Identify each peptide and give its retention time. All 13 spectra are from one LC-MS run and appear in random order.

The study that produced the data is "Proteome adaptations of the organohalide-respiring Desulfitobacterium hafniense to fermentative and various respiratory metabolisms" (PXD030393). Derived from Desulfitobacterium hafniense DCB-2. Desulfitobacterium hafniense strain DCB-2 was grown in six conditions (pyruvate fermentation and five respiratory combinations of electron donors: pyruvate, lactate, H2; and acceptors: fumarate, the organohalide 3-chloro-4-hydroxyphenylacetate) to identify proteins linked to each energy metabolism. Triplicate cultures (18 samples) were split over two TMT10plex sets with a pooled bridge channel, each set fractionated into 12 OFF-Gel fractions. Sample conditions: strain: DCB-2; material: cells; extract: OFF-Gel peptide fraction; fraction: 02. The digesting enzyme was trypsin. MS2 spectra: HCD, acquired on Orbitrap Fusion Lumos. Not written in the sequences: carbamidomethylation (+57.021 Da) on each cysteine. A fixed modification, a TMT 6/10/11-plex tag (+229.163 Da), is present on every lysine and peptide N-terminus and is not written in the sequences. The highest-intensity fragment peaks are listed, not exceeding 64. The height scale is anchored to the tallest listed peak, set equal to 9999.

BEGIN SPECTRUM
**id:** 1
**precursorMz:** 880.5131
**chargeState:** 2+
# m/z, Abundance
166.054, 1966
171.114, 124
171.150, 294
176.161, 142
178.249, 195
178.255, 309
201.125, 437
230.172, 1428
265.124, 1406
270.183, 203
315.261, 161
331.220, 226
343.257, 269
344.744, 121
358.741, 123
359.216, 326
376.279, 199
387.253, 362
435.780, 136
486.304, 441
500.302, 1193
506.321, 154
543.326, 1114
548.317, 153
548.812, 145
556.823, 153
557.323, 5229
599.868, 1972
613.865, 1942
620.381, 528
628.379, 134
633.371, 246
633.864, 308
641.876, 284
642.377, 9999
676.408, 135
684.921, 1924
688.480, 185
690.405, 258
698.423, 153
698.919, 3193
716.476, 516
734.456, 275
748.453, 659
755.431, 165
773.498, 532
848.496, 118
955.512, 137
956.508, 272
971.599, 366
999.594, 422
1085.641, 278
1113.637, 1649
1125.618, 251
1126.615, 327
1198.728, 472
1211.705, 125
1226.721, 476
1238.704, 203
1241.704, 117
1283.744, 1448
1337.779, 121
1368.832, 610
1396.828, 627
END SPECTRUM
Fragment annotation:
mz,ion
166.05,y1
265.12,y2
359.22,b1
716.48,b2
773.50,b3
999.59,b5
1113.64,b6
557.32,b6++
1226.72,b7
613.87,b7++
1283.74,b8
642.38,b8++
1396.83,b9
698.92,b9++
748.45,b10++
201.13,y2-CH4SO
548.32,b6-H2O++
548.81,b6-NH3++
633.37,b8-H2O++
633.86,b8-NH3++
690.41,b9-NH3++
331.22,a1
688.48,a2
971.60,a5
1085.64,a6
1198.73,a7
1368.83,a9
171.11,int(IG)
270.18,int(GLV)
230.17,whole tag
Best candidate: EKGPENIGLVVM[+15.9949]
Reliability: 99%
Next best: none in contention
Recorded at 87.3 min

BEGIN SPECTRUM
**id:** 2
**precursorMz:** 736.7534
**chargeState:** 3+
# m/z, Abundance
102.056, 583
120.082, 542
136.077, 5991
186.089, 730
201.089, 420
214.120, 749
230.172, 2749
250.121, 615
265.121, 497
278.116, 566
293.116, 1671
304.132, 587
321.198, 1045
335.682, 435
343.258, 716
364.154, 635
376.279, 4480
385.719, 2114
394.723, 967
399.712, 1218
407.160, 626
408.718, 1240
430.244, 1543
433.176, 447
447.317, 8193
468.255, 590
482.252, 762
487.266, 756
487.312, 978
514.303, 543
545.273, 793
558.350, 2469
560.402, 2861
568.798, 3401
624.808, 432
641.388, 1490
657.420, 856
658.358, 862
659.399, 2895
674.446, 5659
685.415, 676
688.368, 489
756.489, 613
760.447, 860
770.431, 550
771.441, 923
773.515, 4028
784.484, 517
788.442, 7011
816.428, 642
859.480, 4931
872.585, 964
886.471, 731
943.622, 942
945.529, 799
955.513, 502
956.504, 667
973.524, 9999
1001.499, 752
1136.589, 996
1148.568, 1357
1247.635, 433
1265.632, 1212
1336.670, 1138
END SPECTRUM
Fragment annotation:
mz,ion
376.28,y1
447.32,y2
560.40,y3
674.45,y4
773.52,y5
872.59,y6
943.62,y7
343.26,b1
487.31,b3
558.35,b4
659.40,b5
788.44,b6
859.48,b7
973.52,b8
1136.59,b9
1265.63,b10
1336.67,b11
657.42,y4-NH3
756.49,y5-NH3
641.39,b5-H2O
770.43,b6-H2O
955.51,b8-H2O
956.50,b8-NH3
760.45,a6
945.53,a8
186.09,int(AN)
201.09,int(EA)
214.12,int(VN)
250.12,int(NY-CO)
265.12,int(YE-CO)
278.12,int(NY)
293.12,int(YE)
364.15,int(YEA)
407.16,int(NYE)
102.06,Imm-E
136.08,Imm-Y
230.17,whole tag
Best candidate: IGSATEANYEAVVNLAK
Reliability: 99%
Next best: none in contention
Recorded at 100.9 min

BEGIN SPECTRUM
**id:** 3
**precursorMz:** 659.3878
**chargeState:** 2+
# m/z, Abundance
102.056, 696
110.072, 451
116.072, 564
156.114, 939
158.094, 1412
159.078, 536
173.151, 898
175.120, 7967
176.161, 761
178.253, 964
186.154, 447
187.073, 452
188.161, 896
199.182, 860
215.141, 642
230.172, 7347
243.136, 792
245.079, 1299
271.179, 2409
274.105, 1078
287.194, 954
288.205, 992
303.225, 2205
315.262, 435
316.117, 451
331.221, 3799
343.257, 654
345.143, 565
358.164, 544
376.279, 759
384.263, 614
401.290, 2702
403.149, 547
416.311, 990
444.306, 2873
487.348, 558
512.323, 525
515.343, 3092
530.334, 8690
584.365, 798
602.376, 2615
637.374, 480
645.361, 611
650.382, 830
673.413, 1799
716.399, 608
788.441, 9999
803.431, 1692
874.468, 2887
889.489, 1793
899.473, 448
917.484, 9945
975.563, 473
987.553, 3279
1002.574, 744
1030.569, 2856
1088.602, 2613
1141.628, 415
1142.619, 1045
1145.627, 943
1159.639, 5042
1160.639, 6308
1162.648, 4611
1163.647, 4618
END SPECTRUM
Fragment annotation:
mz,ion
175.12,y1
288.21,y2
401.29,y3
530.33,y4
645.36,y5
716.40,y6
803.43,y7
874.47,y8
987.55,y9
331.22,b1
444.31,b2
515.34,b3
602.38,b4
673.41,b5
788.44,b6
917.48,b7
1030.57,b8
158.09,y1-NH3
271.18,y2-NH3
384.26,y3-NH3
512.32,y4-H2O
584.37,b4-H2O
899.47,b7-H2O
303.23,a1
416.31,a2
487.35,a3
889.49,a7
1002.57,a8
650.38,precursor-H2O++
159.08,int(AS)
187.07,int(AD)
215.14,int(EL-CO)
243.14,int(EL)
245.08,int(DE)
274.11,int(SAD)
316.12,int(ADE)
345.14,int(ASAD)
358.16,int(DEL)
403.15,int(SADE)
102.06,Imm-E
230.17,whole tag
Best candidate: TLASADELIR
Reliability: 99%
Next best: none in contention
Recorded at 84.4 min

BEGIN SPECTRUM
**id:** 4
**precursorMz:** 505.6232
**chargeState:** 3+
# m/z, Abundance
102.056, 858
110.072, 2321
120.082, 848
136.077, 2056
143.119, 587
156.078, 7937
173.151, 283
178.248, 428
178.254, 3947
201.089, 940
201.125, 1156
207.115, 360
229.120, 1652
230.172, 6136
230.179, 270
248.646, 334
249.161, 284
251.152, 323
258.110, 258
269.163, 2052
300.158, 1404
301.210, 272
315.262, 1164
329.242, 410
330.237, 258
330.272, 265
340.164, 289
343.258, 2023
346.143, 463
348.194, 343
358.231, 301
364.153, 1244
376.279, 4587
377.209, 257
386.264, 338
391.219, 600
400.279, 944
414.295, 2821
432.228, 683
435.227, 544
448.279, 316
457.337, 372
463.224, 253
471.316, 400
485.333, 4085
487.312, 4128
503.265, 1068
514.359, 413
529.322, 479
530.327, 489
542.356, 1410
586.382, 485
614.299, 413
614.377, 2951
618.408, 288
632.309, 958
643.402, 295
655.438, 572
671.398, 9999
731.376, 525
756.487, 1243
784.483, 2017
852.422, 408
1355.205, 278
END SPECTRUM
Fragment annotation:
mz,ion
156.08,y1
269.16,y2
432.23,y3
503.27,y4
632.31,y5
731.38,y6
343.26,b1
414.30,b2
485.33,b3
614.38,b4
671.40,b5
784.48,b6
251.15,y2-H2O
614.30,y5-H2O
315.26,a1
457.34,a3
586.38,a4
643.40,a5
756.49,a6
201.09,int(AE)
201.13,int(VE-CO)
229.12,int(VE)
258.11,int(AEG)
300.16,int(EGI)
346.14,int(EAY-H2O)
348.19,int(AYI)
364.15,int(EAY)
463.22,int(VEAY)
102.06,Imm-E
110.07,Imm-H
136.08,Imm-Y
230.17,whole tag
Best candidate: IAAEGIVEAYIH
Reliability: 99%
Next best: none in contention
Recorded at 106.6 min

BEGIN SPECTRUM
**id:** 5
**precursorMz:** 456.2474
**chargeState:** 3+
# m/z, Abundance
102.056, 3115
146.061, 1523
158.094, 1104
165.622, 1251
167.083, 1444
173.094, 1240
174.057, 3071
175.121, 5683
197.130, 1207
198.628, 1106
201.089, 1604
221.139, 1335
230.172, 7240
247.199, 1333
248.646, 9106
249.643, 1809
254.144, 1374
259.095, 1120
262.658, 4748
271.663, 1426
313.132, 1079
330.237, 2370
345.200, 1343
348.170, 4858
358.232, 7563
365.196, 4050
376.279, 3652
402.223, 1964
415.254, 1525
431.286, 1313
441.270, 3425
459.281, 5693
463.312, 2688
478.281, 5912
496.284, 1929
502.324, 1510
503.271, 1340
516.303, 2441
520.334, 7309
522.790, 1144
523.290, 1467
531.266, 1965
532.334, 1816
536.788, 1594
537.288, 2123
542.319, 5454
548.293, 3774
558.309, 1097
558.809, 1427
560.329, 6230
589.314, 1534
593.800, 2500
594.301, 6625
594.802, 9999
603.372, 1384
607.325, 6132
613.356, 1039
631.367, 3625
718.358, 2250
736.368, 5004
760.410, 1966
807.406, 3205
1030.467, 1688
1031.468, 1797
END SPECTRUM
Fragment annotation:
mz,ion
175.12,y1
365.20,y2
478.28,y3
607.33,y4
736.37,y5
807.41,y6
358.23,b1
459.28,b2
560.33,b3
631.37,b4
760.41,b5
158.09,y1-NH3
348.17,y2-NH3
589.31,y4-H2O
718.36,y5-H2O
441.27,b2-H2O
542.32,b3-H2O
613.36,b4-H2O
330.24,a1
431.29,a2
532.33,a3
603.37,a4
173.09,int(TA)
201.09,int(AE)
259.10,int(EE)
102.06,Imm-E
230.17,whole tag
Best candidate: QTTAEEIW[+3.9949]R
Reliability: 90%
Next best: none in contention
Recorded at 71.7 min

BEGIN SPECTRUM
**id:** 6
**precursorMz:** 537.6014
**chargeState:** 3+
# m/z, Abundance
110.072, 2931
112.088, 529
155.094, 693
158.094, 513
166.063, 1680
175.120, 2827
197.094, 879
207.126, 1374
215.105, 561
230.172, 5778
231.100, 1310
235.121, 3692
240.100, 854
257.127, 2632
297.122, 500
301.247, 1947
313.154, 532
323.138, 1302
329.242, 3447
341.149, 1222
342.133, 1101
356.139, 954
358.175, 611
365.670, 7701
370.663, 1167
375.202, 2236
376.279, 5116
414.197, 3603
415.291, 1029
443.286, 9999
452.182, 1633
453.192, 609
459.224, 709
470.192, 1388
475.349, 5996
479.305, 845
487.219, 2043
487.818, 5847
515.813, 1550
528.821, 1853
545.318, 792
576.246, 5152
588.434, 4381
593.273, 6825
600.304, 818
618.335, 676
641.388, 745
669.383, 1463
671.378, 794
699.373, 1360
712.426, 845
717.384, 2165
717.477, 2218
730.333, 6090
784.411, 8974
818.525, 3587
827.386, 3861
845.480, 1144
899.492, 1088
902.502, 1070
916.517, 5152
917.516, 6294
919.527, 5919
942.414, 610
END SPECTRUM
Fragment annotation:
mz,ion
175.12,y1
375.20,y3
593.27,y4
730.33,y5
365.67,y5++
827.39,y6
414.20,y6++
942.41,y7
329.24,b1
443.29,b2
669.38,b4
784.41,b5
158.09,y1-NH3
358.18,y3-NH3
576.25,y4-NH3
301.25,a1
415.29,a2
641.39,a4
207.13,int(PH-CO)
235.12,int(PH)
323.14,int(NPE-H2O)
341.15,int(NPE)
342.13,int(PED)
356.14,int(HW[+31.9898])
453.19,int(PHW[+31.9898])
110.07,Imm-H
112.09,Imm-R-NH3
230.17,whole tag
Best candidate: VNPEDPHW[+31.9898]AER
Reliability: 90%
Next best: none in contention
Recorded at 60.4 min

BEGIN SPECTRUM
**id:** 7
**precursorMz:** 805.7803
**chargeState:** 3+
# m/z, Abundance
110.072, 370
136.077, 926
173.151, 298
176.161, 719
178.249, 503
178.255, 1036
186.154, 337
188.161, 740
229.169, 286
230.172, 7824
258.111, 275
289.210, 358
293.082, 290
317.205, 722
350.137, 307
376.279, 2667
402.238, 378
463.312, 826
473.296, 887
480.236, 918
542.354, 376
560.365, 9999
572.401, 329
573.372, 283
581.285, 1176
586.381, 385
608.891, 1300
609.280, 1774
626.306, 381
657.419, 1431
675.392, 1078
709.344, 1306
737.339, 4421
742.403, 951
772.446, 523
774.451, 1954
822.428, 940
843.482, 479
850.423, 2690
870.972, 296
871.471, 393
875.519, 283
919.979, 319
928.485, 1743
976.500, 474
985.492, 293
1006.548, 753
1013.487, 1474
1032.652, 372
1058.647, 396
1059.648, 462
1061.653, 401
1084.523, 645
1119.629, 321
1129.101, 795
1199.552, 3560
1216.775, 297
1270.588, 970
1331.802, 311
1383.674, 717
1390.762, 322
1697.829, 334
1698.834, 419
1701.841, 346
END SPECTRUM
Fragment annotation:
mz,ion
376.28,y1
463.31,y2
560.37,y3
675.39,y4
1032.65,y5
573.37,y6++
1216.78,y7
608.89,y7++
1331.80,y8
317.21,b1
480.24,b2
609.28,b3
737.34,b4
850.42,b5
1013.49,b6
1084.52,b7
1199.55,b8
1270.59,b9
1383.67,b10
870.97,b11++
928.49,b12++
542.35,y3-H2O
774.45,y10-H2O++
919.98,b12-NH3++
289.21,a1
581.29,a3
709.34,a4
822.43,a5
985.49,a6
258.11,int(EQ)
293.08,int(M[+31.9898]E)
350.14,int(YAD)
473.30,int(KD)
586.38,int(IKD)
657.42,int(DAIK)
136.08,Imm-Y
230.17,whole tag
871.47,b11++ M+1
Best candidate: SM[+31.9898]EQIYADAIKDPSK
Reliability: 90%
Next best: none in contention
Recorded at 80.9 min

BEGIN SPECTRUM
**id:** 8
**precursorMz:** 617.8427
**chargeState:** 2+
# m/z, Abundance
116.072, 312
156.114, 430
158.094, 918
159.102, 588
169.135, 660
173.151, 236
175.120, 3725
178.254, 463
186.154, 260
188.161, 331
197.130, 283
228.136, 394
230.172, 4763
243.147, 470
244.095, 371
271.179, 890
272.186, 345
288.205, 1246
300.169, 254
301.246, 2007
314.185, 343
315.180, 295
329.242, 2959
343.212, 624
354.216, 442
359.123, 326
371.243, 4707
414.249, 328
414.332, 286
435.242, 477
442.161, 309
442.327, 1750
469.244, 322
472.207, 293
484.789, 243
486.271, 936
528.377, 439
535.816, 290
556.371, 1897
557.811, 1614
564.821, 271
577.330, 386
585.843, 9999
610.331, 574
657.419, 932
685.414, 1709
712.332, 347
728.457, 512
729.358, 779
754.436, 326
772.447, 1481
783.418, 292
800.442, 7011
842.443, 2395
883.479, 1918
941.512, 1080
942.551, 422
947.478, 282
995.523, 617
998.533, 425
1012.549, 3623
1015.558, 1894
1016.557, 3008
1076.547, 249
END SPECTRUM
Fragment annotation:
mz,ion
175.12,y1
288.21,y2
435.24,y3
329.24,b1
442.33,b2
556.37,b3
685.41,b4
800.44,b5
947.48,b6
158.09,y1-NH3
271.18,y2-NH3
371.24,y3-CH4SO
486.27,y4-CH4SO
729.36,y6-CH4SO
842.44,y7-CH4SO
783.42,b5-NH3
883.48,b6-CH4SO
301.25,a1
414.33,a2
528.38,a3
657.42,a4
772.45,a5
585.84,precursor-CH4SO++
359.12,int(NED)
472.21,int(LNED)
230.17,whole tag
Best candidate: VLNEDM[+15.9949]IR
Reliability: 99%
Next best: none in contention
Recorded at 69.7 min

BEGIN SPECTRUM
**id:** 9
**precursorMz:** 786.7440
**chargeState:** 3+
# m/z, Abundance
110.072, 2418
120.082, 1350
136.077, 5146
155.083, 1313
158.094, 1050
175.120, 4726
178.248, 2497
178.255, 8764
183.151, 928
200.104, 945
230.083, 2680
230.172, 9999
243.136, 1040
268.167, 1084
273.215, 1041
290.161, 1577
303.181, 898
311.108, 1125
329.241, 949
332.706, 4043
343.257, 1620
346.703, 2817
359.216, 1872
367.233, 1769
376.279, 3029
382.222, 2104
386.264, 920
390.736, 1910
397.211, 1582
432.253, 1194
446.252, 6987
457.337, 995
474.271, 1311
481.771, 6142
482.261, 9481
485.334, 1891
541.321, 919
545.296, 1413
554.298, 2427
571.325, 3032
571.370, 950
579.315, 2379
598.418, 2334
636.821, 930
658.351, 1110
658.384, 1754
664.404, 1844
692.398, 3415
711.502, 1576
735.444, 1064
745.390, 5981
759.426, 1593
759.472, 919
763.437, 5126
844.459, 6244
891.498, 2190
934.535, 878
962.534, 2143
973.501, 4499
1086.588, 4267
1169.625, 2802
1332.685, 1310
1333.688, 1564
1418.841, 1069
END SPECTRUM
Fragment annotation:
mz,ion
175.12,y1
474.27,y4
571.33,y5
658.35,y6
745.39,y7
844.46,y8
973.50,y9
1086.59,y10
367.23,b1
482.26,b2
579.32,b3
290.16,b3++
692.40,b4
346.70,b4++
763.44,b5
382.22,b5++
891.50,b6
446.25,b6++
962.53,b7
481.77,b7++
636.82,b9++
158.09,y1-NH3
554.30,y5-NH3
1169.63,y11-CH4SO
1332.69,y12-CH4SO
664.40,a4
735.44,a5
934.54,a7
155.08,int(PG)
200.10,int(AQ)
243.14,int(LE)
268.17,int(PGL)
311.11,int(YM[+15.9949])
397.21,int(DPIA)
110.07,Imm-H
136.08,Imm-Y
230.17,whole tag
1333.69,y12-CH4SO M+1
Best candidate: HDPIAQAYM[+15.9949]LEVSSPGLER
Reliability: 99%
Next best: none in contention
Recorded at 87.3 min

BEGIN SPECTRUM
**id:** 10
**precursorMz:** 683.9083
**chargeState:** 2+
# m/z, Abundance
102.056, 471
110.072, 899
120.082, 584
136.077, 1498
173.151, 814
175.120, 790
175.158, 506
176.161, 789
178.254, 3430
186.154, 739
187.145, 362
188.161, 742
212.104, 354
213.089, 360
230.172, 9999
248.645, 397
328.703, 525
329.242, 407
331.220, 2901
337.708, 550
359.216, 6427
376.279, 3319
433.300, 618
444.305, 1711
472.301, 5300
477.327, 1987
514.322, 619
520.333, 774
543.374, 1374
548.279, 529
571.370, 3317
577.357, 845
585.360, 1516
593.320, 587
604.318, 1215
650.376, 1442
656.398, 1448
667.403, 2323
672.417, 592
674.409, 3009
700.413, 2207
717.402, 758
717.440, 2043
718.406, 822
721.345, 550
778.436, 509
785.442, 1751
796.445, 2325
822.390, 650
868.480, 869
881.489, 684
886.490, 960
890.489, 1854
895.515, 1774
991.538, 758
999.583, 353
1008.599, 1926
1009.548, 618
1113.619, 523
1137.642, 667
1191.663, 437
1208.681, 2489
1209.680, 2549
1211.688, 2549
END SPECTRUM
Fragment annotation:
mz,ion
376.28,y1
477.33,y2
667.40,y3
796.45,y4
895.52,y5
1008.60,y6
359.22,b1
472.30,b2
571.37,b3
700.41,b4
890.49,b5
991.54,b6
650.38,y3-NH3
778.44,y4-H2O
331.22,a1
444.31,a2
543.37,a3
672.42,a4
102.06,Imm-E
230.17,whole tag
Best candidate: ELVEW[+3.9949]TK
Reliability: 90%
Next best: none in contention
Recorded at 87.1 min

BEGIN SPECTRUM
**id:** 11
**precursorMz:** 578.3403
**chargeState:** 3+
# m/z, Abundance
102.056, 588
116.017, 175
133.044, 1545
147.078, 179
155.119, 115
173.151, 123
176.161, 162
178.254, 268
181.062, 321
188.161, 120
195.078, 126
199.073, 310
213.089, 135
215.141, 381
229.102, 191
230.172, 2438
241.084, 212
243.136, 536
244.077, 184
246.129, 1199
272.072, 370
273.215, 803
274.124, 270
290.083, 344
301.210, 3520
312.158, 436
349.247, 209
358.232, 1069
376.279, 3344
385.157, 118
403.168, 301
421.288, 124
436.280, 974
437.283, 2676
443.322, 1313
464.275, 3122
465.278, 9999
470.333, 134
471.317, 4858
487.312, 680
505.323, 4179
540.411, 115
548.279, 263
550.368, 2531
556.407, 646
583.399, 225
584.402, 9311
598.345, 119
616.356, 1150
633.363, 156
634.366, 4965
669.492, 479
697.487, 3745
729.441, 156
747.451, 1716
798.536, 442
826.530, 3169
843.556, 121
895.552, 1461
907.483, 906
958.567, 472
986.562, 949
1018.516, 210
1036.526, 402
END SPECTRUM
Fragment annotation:
mz,ion
376.28,y1
505.32,y2
634.37,y3
747.45,y4
907.48,y5
1036.53,y6
301.21,b1
358.23,b2
471.32,b3
584.40,b4
697.49,b5
826.53,b6
986.56,b7
487.31,y2-H2O
616.36,y3-H2O
729.44,y4-H2O
1018.52,y6-H2O
273.22,a1
443.32,a3
556.41,a4
669.49,a5
798.54,a6
958.57,a7
215.14,int(IE-CO)
243.14,int(IE)
246.13,int(CL-CO)
272.07,int(EC-H2O)
274.12,int(CL)
290.08,int(EC)
385.16,int(IEC-H2O)
403.17,int(IEC)
102.06,Imm-E
133.04,Imm-C(cam)
230.17,whole tag
Best candidate: AGILIECLEEK
Reliability: 99%
Next best: none in contention
Recorded at 107.5 min

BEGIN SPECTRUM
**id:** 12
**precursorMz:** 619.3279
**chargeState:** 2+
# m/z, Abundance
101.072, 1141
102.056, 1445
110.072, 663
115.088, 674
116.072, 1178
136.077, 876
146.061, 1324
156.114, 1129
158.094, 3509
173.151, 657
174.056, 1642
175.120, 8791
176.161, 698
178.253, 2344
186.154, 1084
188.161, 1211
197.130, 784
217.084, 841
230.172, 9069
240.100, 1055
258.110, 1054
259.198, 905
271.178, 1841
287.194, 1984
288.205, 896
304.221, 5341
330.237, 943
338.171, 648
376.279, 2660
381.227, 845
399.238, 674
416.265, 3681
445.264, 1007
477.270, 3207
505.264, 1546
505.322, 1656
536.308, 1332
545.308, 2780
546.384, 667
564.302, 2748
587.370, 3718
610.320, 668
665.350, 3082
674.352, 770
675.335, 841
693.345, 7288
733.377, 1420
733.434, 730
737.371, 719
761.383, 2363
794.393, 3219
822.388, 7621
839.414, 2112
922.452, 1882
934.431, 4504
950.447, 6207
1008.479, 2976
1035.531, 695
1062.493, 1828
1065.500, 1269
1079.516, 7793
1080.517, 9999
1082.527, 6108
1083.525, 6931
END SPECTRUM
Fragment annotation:
mz,ion
175.12,y1
288.21,y2
416.27,y3
545.31,y4
674.35,y5
761.38,y6
287.19,b1
477.27,b2
564.30,b3
693.35,b4
822.39,b5
950.45,b6
158.09,y1-NH3
271.18,y2-NH3
399.24,y3-NH3
934.43,y7-NH3
675.34,b4-H2O
259.20,a1
536.31,a3
665.35,a4
794.39,a5
922.45,a6
610.32,precursor-H2O++
101.07,Imm-Q
102.06,Imm-E
230.17,whole tag
Best candidate: GW[+3.9949]SEEQLR
Reliability: 90%
Next best: none in contention
Recorded at 64.3 min

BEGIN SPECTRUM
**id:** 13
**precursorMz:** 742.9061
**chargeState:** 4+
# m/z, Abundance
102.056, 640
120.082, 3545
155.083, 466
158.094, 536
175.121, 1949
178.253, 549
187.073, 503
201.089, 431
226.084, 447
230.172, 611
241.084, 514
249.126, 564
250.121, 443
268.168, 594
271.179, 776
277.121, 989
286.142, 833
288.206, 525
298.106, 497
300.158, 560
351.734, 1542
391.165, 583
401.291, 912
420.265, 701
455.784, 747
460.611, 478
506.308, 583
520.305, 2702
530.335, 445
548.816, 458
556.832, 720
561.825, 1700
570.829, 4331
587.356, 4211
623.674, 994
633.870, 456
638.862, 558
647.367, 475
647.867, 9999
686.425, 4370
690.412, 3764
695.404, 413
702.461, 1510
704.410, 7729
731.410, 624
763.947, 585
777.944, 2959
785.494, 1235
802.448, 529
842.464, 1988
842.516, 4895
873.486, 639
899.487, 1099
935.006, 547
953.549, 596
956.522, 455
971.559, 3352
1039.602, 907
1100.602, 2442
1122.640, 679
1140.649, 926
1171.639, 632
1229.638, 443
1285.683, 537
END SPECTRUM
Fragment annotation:
mz,ion
175.12,y1
288.21,y2
401.29,y3
530.34,y4
587.36,y5
686.43,y6
785.49,y7
842.52,y8
971.56,y9
1100.60,y10
1171.64,y11
1285.68,y12
702.46,b2
351.73,b2++
420.27,b3++
455.78,b4++
1039.60,b5
520.31,b5++
1140.65,b6
570.83,b6++
647.87,b8++
704.41,b9++
777.94,b10++
842.46,b11++
899.49,b12++
935.01,b13++
623.67,b13+++
158.09,y1-NH3
271.18,y2-NH3
953.55,y9-H2O
1122.64,b6-H2O
561.83,b6-H2O++
638.86,b8-H2O++
695.40,b9-H2O++
155.08,int(PG)
187.07,int(EG)
201.09,int(AE)
249.13,int(FE-CO)
268.17,int(PGI)
277.12,int(FE)
286.14,int(EGV)
300.16,int(GEI)
391.17,int(FEN)
102.06,Imm-E
120.08,Imm-F
230.17,whole tag
Best candidate: KDHAETPGIFENAEEGVVGEIIR
Reliability: 99%
Next best: none in contention
Recorded at 98.3 min